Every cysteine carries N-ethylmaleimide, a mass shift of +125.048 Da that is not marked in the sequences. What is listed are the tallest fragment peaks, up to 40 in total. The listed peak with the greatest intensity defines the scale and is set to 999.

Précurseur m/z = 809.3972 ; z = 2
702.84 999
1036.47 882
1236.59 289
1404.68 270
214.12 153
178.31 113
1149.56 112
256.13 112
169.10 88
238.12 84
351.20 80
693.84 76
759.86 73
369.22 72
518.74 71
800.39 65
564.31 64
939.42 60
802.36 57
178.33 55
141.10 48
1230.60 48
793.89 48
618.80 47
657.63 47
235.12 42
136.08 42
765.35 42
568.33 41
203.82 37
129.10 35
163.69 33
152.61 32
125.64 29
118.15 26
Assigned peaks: 129.10 y1-H2O, 136.08 immonium Y, 141.10 int. PA-CO, 169.10 int. PA, 214.12 b2, 235.12 int. PH, 238.12 int. PAS-H2O, 256.13 int. PAS, 369.22 int. PASL, 518.74 y8^2+, 564.31 b6-H2O, 618.80 y10^2+, 693.84 y12-H2O^2+, 702.84 y12^2+, 759.86 y13^2+, 800.39 precursor-H2O^2+, 802.36 y6, 939.42 y7, 1036.47 y8, 1149.56 y9, 1236.59 y10, 1404.68 y12
Possible sequences:
- VNPASLPHEFESYK	0.99
Modified residues: none
Calculated monoisotopic mass: 1616.7835 Da
Precursor mass error: -2.2 ppm
Cleavages seen: 7 of 13
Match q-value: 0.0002
Measured neutral mass: 1616.780 Da
Cleavage: one end was not made by the enzyme
Stretches of unproven order: P3-A4, E9-K14

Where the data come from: Organisms in this study: Yarrowia lipolytica and Rhodotorula toruloides. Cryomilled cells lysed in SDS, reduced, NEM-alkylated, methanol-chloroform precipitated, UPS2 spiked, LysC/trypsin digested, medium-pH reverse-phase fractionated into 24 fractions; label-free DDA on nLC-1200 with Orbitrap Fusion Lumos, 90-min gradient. Conditions of this sample: strain: IFO0880; material: cells; method: label-free data-dependent acquisition, Orbitrap Fusion Lumos. Proteins were digested with trypsin. The fragments were produced by HCD.